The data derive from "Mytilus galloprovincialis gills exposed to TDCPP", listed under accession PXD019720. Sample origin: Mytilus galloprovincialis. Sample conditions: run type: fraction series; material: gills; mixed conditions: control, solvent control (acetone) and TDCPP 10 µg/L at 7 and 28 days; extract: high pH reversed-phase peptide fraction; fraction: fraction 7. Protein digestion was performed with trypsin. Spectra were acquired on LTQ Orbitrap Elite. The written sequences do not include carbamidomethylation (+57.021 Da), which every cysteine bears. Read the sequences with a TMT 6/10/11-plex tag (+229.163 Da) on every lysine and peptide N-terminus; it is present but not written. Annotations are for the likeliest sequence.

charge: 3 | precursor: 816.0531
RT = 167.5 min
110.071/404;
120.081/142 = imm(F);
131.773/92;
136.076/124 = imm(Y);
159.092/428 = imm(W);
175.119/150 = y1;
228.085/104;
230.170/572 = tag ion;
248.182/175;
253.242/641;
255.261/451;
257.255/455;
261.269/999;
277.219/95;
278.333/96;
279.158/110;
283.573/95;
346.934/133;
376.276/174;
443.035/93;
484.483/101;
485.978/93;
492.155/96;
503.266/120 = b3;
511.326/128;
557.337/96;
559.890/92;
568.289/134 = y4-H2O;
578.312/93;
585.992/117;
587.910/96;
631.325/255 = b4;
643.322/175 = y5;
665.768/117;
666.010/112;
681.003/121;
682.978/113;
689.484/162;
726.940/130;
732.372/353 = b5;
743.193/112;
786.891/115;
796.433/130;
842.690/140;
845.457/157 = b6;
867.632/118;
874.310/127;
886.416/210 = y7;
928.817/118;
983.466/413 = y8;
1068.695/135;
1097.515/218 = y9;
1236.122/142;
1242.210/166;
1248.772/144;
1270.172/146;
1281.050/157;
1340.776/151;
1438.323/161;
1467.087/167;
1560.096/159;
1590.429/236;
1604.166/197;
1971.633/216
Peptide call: GSEQTISACWNPGWGTFYR, 99%
Mods: only the fixed ones; Error: +0.0 ppm; Matched intensity: 28%; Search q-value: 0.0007; Source protein: protein-lysine 6-oxidase (MGAL_10B037768, A0A8B6BYT0); Protein positions: 97-115; Taxon: Mytilus galloprovincialis; Order taken from the database: G1-E3, S7-W10, G13-W14, G15-Y18